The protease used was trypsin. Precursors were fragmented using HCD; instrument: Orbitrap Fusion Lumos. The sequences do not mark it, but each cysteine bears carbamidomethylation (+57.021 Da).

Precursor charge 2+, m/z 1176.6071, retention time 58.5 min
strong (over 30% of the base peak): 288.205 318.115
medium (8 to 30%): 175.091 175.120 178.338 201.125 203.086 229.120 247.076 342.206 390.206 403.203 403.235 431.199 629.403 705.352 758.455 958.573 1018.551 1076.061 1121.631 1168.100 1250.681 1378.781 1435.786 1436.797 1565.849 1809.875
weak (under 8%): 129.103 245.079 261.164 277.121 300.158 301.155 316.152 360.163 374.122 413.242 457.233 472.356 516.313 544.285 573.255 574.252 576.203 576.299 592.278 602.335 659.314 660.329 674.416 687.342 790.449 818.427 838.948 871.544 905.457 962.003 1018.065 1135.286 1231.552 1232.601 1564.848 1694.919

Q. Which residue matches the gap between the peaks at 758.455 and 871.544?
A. The spacing comes out at 113.089. That corresponds to leucine or isoleucine (L/I), residue mass 113.084.

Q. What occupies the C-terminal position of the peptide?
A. Arginine (R).

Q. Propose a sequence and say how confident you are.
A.
- AMDLLDEEGKEYSIELIDLR 0.90

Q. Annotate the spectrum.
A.
mz,ion
175.120,y1
288.205,y2
403.235,y3
516.313,y4
629.403,y5
758.455,y6
871.544,y7
958.573,y8
1121.631,y9
1250.681,y10
1378.781,y11
1435.786,y12
1564.848,y13
203.086,b2
318.115,b3
431.199,b4
544.285,b5
659.314,b6
1231.552,b11
175.091,a2
403.203,a4
1168.100,prec-17^2
201.125,internal SI
229.120,internal DL
245.079,internal DE
247.076,internal MD
342.206,internal DLL
360.163,internal MDL
374.122,internal DEE
457.233,internal DLLD

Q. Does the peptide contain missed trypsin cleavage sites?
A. Yes, 1: after K10.